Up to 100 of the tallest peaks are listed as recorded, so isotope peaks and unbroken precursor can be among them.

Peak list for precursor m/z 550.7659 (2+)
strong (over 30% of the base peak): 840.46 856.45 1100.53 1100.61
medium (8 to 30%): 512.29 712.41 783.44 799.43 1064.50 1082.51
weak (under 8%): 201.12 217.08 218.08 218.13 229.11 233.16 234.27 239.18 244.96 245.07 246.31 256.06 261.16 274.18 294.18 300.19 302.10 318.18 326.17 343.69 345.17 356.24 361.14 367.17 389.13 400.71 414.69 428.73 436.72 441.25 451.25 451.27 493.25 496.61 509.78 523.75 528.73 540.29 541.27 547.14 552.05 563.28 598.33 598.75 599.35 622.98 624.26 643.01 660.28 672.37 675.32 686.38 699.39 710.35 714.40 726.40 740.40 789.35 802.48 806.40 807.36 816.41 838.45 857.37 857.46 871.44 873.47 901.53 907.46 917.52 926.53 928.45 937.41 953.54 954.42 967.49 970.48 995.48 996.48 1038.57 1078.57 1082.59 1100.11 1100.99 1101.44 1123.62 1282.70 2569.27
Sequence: DEGSK[Lactyl]AFFK
Probability correct: 0.90
Runners-up: none
Molecular formula: C50H73N11O17; Mass error: -1.2 ppm; Intensity explained: 36%; Cleavages seen: 8 of 8; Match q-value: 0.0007; Protein: ADP/ATP translocase 2 (Slc25a5, P51881); Residues: 264-272; Organism: Mus musculus
Labelled peaks: 294.18: y2 | 441.25: y3 | 512.29: y4 | 712.41: y5 | 799.43: y6 | 856.45: y7 | 428.73: y7 2+ | 493.25: y8 2+ | 245.07: b2 | 302.10: b3 | 389.13: b4 | 660.28: b6 | 807.36: b7 | 954.42: b8 | 838.45: y7-H2O | 967.49: y8-H2O | 789.35: b7-H2O | 937.41: b8-NH3 | 217.08: a2 | 1100.53: precursor | 857.46: y7 13C

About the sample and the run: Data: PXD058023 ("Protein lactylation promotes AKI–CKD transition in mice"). The specimen is from Mus musculus. Recorded for this sample: material: kidney. The proteins were cleaved with trypsin. Which instrument? timsTOF Pro. Processing: isotope clusters collapsed and converted to charge 1; other peaks left as measured.